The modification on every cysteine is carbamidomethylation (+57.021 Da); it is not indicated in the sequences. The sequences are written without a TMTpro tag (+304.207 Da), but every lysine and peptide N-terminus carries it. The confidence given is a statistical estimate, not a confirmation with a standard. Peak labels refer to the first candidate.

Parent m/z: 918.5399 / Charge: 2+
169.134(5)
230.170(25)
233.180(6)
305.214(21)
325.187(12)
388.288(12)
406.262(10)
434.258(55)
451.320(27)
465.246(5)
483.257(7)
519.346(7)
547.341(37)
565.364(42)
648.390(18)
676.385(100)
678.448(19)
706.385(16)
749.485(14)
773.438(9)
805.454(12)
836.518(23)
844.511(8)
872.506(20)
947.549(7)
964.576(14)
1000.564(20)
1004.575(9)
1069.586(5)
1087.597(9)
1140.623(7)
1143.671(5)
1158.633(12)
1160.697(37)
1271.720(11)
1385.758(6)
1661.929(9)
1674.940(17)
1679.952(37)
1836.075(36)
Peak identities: y1+ at 451.320 | y2+ at 565.364 | y3+ at 678.448 | y4+ at 749.485 | y5+ at 836.518 | y6+ at 964.576 | y8+ at 1160.697 | b1+ at 434.258 | b2+ at 547.341 | b3+ at 676.385 | b4+ at 773.438 | b5+ at 872.506 | b6+ at 1000.564 | b7+ at 1087.597 | b8+ at 1158.633 | b9+ at 1271.720 | b10+ at 1385.758 | y6-NH3+ at 947.549 | y8-NH3+ at 1143.671 | b7-H2O+ at 1069.586 | b8-H2O+ at 1140.623 | a1+ at 406.262 | a2+ at 519.346 | a3+ at 648.390 | a5+ at 844.511 | parent+ at 1836.075 | internal PVQ at 325.187 | internal PVQSA at 483.257 | whole tag at 305.214
Candidates:
1) ELEPVQSAINK: very strong, 99%
Molecular formula: C69[13C]14H140N16[15N]4O25; Error: +0.2 ppm; Backbone bonds with an ion: 10 of 10

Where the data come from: Sampled organism(s): Homo sapiens. Peptides were produced with trypsin as the protease. MS instrument: Q Exactive HF-X. The peak lists were processed by MaxQuant, which moves fragments of known charge to their 1+ m/z.